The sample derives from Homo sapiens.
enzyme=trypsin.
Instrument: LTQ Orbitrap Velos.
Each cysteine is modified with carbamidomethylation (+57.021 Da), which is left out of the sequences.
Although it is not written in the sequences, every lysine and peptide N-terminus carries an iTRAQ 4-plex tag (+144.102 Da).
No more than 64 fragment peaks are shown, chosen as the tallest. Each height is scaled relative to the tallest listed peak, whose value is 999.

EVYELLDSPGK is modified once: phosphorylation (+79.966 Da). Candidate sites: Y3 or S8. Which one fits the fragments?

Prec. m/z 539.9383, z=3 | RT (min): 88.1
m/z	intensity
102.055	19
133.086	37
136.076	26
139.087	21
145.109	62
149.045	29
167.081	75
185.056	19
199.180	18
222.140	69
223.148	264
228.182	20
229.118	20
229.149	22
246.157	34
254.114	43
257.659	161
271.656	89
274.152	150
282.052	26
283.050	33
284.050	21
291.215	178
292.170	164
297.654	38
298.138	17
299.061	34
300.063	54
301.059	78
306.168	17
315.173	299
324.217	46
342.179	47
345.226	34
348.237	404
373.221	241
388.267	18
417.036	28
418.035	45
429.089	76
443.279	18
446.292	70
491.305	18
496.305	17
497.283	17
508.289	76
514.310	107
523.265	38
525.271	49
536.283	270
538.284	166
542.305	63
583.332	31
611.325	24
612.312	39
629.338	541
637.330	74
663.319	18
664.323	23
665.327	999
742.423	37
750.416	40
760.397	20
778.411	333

b3 at 536.283, b4 at 665.327 and b5 at 778.411: consistent with S8, not with Y3. Assigned site S8: EVYELLDS[Phospho]PGK.

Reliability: secure
Ions assigned:
- imm E, 102.055
- imm Y, 136.076
- whole tag, 145.109
- y3++, 223.148
- internal-LD, 229.118
- a1, 246.157
- y4-H3PO4++, 257.659
- b1, 274.152
- y1, 291.215
- y4-NH3++, 298.138
- y5-H3PO4++, 315.173
- a2, 345.226
- y2, 348.237
- b2, 373.221
- a3, 508.289
- y4-H3PO4, 514.310
- b3, 536.283
- y5-H3PO4, 629.338
- a4, 637.330
- y10-NH3++, 664.323
- b4, 665.327
- y6-H3PO4, 742.423
- a5, 750.416
- b5-H2O, 760.397
- b5, 778.411